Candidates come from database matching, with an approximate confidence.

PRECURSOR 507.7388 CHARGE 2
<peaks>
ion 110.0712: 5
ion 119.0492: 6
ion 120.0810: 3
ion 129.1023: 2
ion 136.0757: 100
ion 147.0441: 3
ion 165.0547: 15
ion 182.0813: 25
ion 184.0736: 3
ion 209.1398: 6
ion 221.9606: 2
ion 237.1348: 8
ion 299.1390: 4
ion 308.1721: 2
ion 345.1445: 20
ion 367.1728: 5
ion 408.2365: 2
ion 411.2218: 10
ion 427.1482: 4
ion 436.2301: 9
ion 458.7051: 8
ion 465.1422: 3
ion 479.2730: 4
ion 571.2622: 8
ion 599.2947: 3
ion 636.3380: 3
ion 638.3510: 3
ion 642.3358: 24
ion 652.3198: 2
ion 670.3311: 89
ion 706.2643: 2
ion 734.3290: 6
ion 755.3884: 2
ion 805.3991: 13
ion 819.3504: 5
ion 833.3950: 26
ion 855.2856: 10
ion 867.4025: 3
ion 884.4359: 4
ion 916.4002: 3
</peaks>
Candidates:
1. HVAGAAYYY 98%
PTMs: none
Molecular formula: C49H63N11O13
Calculated monoisotopic mass: 1013.4607 Da
Bond coverage: 5 of 8
Source protein: Cyanocobalamin reductase / alkylcobalamin dealkylase (MMACHC, Q9Y4U1)
Observed mass: 1013.463 Da
Order not fixed by the main ion series: H1-V2, G4-A5, A6-Y7
Fragment annotation:
<peaks>
ion 110.0712: 5 imm H
ion 119.0492: 6 ?
ion 120.0810: 3 ?
ion 129.1023: 2 ?
ion 136.0757: 100 imm Y
ion 147.0441: 3 ?
ion 165.0547: 15 ?
ion 182.0813: 25 y1
ion 184.0736: 3 ?
ion 209.1398: 6 a2
ion 221.9606: 2 ?
ion 237.1348: 8 b2
ion 299.1390: 4 ?
ion 308.1721: 2 b3
ion 345.1445: 20 y2
ion 367.1728: 5 ?
ion 408.2365: 2 a5
ion 411.2218: 10 ?
ion 427.1482: 4 ?
ion 436.2301: 9 b5
ion 458.7051: 8 ?
ion 465.1422: 3 ?
ion 479.2730: 4 ?
ion 571.2622: 8 ?
ion 599.2947: 3 ?
ion 636.3380: 3 ?
ion 638.3510: 3 ?
ion 642.3358: 24 a7
ion 652.3198: 2 b7-H2O
ion 670.3311: 89 b7
ion 706.2643: 2 ?
ion 734.3290: 6 ?
ion 755.3884: 2 ?
ion 805.3991: 13 a8
ion 819.3504: 5 ?
ion 833.3950: 26 b8
ion 855.2856: 10 ?
ion 867.4025: 3 ?
ion 884.4359: 4 ?
ion 916.4002: 3 ?
</peaks>

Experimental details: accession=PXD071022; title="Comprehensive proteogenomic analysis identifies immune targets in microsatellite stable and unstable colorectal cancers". This sample is of Homo sapiens origin. The sample: material: primary tumor tissue (colon); clinical group: gastrointestinal stromal tumor; extract: HLA class I peptides (W6/32 immunoprecipitation). Protease: none. These spectra were measured on Orbitrap Ascend.